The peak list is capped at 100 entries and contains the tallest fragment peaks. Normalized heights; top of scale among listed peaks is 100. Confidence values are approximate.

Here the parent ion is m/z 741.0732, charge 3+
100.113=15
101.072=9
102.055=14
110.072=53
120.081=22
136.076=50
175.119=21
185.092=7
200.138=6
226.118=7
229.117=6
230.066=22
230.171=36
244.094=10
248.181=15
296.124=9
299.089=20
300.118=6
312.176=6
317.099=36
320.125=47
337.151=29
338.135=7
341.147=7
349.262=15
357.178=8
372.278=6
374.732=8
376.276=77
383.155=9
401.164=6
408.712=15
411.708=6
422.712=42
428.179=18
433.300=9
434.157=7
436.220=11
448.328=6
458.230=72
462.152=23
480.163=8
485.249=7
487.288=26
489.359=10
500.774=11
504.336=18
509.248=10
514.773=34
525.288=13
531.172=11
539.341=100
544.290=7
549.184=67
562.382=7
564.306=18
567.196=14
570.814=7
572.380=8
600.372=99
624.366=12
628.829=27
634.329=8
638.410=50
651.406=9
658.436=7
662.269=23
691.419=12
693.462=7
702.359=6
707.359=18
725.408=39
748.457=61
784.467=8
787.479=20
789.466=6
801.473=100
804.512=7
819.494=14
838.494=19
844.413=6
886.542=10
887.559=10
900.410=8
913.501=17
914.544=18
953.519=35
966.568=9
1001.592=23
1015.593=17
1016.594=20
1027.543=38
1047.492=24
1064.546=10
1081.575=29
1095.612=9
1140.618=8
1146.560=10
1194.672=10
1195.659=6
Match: [+229.1629]-AWIPSENIQDITVNVHR
Match confidence: 99%
Modified residues: a TMT 6/10/11-plex tag on the N-terminus; Molecular formula: C96[13C]4H158N27[15N]O29; Calculated mass: 2220.1854 Da; Precursor mass error: +5.6 ppm; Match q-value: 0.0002; Residues whose order the peaks leave open: A1-W2, P4-S5, N14-V15
Peak identities: 175.119 is y1 | 312.176 is y2 | 525.288 is y4 | 624.366 is y5 | 725.408 is y6 | 838.494 is y7 | 953.519 is y8 | 1081.575 is y9 | 1194.672 is y10 | 487.288 is b2 | 600.372 is b3 | 784.467 is b5 | 913.501 is b6 | 1027.543 is b7 | 1140.618 is b8 | 1064.546 is y9-NH3 | 572.380 is a3 | 357.178 is internal ENI | 428.179 is internal PSEN | 101.072 is imm. Q | 102.055 is imm. E | 110.072 is imm. H | 230.171 is cleaved tag

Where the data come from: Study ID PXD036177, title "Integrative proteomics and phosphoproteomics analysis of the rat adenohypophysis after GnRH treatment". Biological source: Rattus norvegicus. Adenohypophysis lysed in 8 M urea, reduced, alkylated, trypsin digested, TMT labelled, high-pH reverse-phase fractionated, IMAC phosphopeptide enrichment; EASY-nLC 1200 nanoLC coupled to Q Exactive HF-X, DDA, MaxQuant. Recorded for this sample: material: adenohypophysis; multiplexed conditions: negative control and GnRH (gonadorelin) treated. The digesting enzyme was trypsin. Precursor fragmentation: HCD.